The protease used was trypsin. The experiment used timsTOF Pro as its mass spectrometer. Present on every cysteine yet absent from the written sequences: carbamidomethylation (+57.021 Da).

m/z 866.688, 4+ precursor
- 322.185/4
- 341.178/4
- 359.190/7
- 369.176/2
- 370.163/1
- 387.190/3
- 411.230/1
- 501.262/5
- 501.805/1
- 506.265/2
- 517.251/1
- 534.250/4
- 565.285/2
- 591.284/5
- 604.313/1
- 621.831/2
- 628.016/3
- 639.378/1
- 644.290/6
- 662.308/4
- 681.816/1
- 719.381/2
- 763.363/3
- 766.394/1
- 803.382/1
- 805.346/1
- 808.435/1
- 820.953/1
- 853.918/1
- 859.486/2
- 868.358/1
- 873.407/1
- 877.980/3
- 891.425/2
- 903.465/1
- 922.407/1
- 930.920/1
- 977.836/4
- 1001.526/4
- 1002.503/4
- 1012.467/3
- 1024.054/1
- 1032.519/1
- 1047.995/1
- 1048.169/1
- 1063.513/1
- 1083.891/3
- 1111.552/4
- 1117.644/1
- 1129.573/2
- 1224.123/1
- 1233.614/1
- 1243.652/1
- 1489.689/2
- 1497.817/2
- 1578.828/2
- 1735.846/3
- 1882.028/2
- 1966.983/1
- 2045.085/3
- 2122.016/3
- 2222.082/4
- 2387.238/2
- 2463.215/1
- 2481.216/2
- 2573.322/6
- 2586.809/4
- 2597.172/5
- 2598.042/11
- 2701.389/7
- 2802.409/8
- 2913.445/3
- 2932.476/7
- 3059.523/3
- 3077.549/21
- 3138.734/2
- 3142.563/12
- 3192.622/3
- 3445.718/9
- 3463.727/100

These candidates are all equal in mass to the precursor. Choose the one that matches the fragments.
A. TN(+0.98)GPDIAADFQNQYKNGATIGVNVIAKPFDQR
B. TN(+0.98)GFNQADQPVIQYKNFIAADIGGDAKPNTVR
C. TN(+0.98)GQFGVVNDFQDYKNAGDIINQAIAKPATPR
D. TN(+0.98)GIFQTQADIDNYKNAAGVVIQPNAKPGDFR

Option D: TN(+0.98)GIFQTQADIDNYKNAAGVVIQPNAKPGDFR. How many b and y ions match? 1 for A, 4 for B, 2 for C and 28 for D.

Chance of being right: 0.95
Fragment matches:
3463.73: precursor
3077.55: y28
3142.56: b30
2802.41: y26
359.19: a4
2701.39: y25
2573.32: y24
591.28: y5
501.26: y9(2+)
1001.53: y9
322.19: y2
1111.55: b21(2+)
2222.08: b21
534.25: b5
662.31: b6
2045.09: y19
387.19: b4
3059.52: y28-H2O
628.02: y18(3+)
763.36: b7
2913.45: y27-NH3
1012.47: b19(2+)
621.83: y11(2+)
1497.82: y14
565.29: y10(2+)
719.38: y6
1882.03: y18
2387.24: y22
1129.57: y10
891.43: b8
369.18: b4-H2O
2463.22: b23
1048.17: b30(3+)
873.41: b8-H2O
370.16: b4-NH3